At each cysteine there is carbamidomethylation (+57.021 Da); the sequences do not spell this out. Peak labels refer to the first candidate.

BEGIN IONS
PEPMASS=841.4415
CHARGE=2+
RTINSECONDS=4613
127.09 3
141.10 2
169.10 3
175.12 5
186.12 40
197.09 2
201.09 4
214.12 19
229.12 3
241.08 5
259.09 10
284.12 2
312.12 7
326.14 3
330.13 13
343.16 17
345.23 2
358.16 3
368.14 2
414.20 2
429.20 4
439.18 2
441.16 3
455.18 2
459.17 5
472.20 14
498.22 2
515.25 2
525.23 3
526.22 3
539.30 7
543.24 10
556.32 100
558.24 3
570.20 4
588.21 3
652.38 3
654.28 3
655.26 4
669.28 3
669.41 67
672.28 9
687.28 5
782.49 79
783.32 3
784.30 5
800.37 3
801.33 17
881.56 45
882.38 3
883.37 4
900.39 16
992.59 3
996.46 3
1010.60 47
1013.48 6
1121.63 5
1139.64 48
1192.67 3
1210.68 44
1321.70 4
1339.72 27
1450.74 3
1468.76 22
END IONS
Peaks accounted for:
y1 +R	175.12
y3 +GI	345.23
y5 +PN	556.32
y6 +L	669.41
y7 +I	782.49
y8 +V	881.56
y9 +E	1010.60
y10 +E	1139.64
y11 +A	1210.68
y12 +E	1339.72
y13 +E	1468.76
b2 +NV	214.12
b3 +E	343.16
b4 +E	472.20
b5 +A	543.24
b6 +E	672.28
b7 +E	801.33
b8 +V	900.39
b9 +I	1013.48
y5-NH3	539.30
y6-NH3	652.38
y9-H2O	992.59
y10-H2O	1121.63
y11-H2O	1192.67
y12-H2O	1321.70
y13-H2O	1450.74
b2-NH3	197.09
b3-NH3	326.14
b4-NH3	455.18
b5-H2O	525.23
b5-NH3	526.22
b6-H2O	654.28
b6-NH3	655.26
b7-H2O	783.32
b7-NH3	784.30
b8-H2O	882.38
b8-NH3	883.37
b9-NH3	996.46
a2	186.12
a5	515.25
internal EA	201.09
internal VE	229.12
internal EE-H2O	241.08
internal EE	259.09
internal EEA-H2O	312.12
internal EEA	330.13
internal VEE	358.16
internal VEEA	429.20
internal EEAE	459.17
First choice: NVEEAEEVILPNGIR
Conf.: 0.99
Molecular formula: C72H120N20O26
Theoretical neutral mass: 1680.8683 Da
Precursor mass error: +0.1 ppm
Bonds covered: 11 of 14
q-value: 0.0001
Protein's organism: Pisum sativum
Neutral mass: 1680.868 Da

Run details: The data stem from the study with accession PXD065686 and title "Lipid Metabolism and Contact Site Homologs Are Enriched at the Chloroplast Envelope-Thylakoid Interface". Sampled organism(s): Lathyrus oleraceus. Pea chloroplasts were lysed, and membranes were separated on discontinuous then continuous sucrose gradients. Fractions were TCA-precipitated, gel-loaded and digested in-gel with trypsin. Peptides were run by nano-LC-MS/MS on a CSH C18 column with an Orbitrap Eclipse and searched with Mascot. Conditions of this sample: material: chloroplast membrane fraction; extract: sucrose gradient membrane fraction, in-gel tryptic digest. Cleaved with trypsin. Measurements were performed with Orbitrap Eclipse as the instrument.